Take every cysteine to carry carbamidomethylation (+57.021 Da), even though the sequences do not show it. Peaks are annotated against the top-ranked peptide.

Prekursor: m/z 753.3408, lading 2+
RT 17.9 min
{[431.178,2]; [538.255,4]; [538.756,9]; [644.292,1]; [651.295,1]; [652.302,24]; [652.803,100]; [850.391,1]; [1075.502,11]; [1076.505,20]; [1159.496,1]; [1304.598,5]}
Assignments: {"y6": 651.295, "y8 +AQ": 850.391, "y10 +PQ": 1075.502, "y10^2": 538.255, "y12^2 +PM": 652.302, "b4": 431.178}
Proposed peptides:
  AMPMPQAQSTDSNK, probability 0.90
Modified residues: none; Elemental formula: C60H100N18O23S2; Explained intensity: 24%; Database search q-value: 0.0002; Protein: Biotin carboxyl carrier protein of acetyl-CoA carboxylase (accB, A0A0H3JRK8); Protein's organism: Staphylococcus aureus; Precursor neutral mass: 1504.667 Da; Termini: one end was not made by the enzyme

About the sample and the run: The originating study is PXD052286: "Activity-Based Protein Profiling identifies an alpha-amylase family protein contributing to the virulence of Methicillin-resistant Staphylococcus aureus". Taxon: Staphylococcus aureus. Conditions of this sample: strain: USA300 JE2; material: cells; medium: tryptic soy agar with 100 mM MgCl2; time: 24 h growth; extract: streptavidin enrichment of probe-labelled proteins. The sample was digested using trypsin. Mass spectrometer: LTQ Orbitrap. Fragmentation method: CID.